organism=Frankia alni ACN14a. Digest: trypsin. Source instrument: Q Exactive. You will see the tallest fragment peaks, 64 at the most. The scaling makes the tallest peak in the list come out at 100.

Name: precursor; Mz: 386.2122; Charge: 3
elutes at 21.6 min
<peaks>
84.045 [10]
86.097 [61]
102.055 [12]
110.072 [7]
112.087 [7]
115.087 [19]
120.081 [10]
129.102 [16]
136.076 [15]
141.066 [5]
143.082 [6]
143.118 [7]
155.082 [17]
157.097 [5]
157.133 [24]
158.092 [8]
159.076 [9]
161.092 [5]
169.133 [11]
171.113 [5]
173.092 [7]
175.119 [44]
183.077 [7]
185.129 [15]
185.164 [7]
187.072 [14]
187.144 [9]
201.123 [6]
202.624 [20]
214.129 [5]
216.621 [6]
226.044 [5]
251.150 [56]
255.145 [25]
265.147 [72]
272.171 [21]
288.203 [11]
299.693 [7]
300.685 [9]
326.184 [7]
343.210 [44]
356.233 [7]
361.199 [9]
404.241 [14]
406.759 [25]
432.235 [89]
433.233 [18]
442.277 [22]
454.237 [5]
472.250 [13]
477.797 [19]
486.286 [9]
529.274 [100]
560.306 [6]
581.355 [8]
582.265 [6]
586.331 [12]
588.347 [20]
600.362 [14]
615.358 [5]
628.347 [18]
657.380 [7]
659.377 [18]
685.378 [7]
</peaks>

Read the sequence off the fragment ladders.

The precursor appears at m/z 386.2122 with charge 3+; its neutral mass is 1155.615 Da.

y ions: C-terminus first, starting mass water plus a proton (19.018):
y1 175.119: +156.101 = R
y2 272.171: +97.052 = P
y3 343.210: +71.039 = A
y4 472.250: +129.040 = E
y5 529.274: +57.024 = G
Step from the last y ion to MH+: 627.35 = an open gap

b series, read from the N-terminus, starting from a proton (1.007):
b2 214.129: +213.122 = perhaps G + R, or N + V (order unknown)
b3 361.199: +147.070 = F
b4 432.235: +71.036 = A
b? 685.378: +253.143 = perhaps P + R (order unknown)

Given the precursor mass, the b ion at 432.235 and the y ion at 529.274 break bonds that are 196.12 apart: perhaps P + V (order unknown)

Putting the steps together: [213.122 Da]FA[196.12 Da]GEAPR. This is not a full sequence.

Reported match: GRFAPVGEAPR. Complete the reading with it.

GR weighs 213.123, for the gap of 213.122.
PV weighs 196.121, for the gap of 196.12.
Calculated mass 1155.615 Da; observed 1155.615 Da.

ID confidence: 0.99
Matched peaks: y(1) = 175.119, y(2) = 272.171, y(3) = 343.210, y(4) = 472.250, y(5) = 529.274, b(2) = 214.129, b(3) = 361.199, b(4) = 432.235, b(4)²⁺ = 216.621, b(5)²⁺ = 265.147, b(7) = 685.378, y(1)-NH3 = 158.092, y(2)-NH3 = 255.145, y(3)-NH3 = 326.184, y(4)-H2O = 454.237, a(4) = 404.241, a(7) = 657.380, int. VG-CO = 129.102, int. VG = 157.097, int. GE-CO = 159.076, int. GE = 187.072, immonium E-H2O = 84.045, immonium E = 102.055, immonium R-NH3 = 112.087, immonium F = 120.081